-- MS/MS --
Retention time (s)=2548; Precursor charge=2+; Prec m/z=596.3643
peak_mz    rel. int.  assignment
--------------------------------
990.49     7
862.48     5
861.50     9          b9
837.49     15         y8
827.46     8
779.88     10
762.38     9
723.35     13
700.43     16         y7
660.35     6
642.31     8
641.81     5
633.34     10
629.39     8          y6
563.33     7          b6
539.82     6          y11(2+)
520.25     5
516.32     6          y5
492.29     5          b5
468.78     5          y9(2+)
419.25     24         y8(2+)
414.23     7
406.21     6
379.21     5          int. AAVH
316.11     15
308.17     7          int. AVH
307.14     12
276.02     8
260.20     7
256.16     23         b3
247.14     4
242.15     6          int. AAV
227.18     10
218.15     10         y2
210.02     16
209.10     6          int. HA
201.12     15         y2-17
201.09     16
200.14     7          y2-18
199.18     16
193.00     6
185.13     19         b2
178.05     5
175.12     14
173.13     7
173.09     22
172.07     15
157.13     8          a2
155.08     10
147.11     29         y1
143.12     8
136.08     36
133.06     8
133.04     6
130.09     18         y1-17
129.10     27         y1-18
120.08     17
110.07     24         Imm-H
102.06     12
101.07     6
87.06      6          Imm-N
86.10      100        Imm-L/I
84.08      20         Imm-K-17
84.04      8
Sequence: IAAVHAIANLAK [secure]
Molecular formula: C54H94N16O14 | Calculated monoisotopic mass: 1190.7135 Da | Intensity explained: 53% | Cleavages seen: 10 of 11

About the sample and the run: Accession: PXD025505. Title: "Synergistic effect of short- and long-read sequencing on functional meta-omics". Experimental condition: organism: human gut metagenome; material: feces; clinical group: healthy; extract: protein fraction from sequential DNA/RNA/protein extraction, in-gel tryptic digest. For digestion, trypsin was used. Acquisition was done on Q Exactive HF.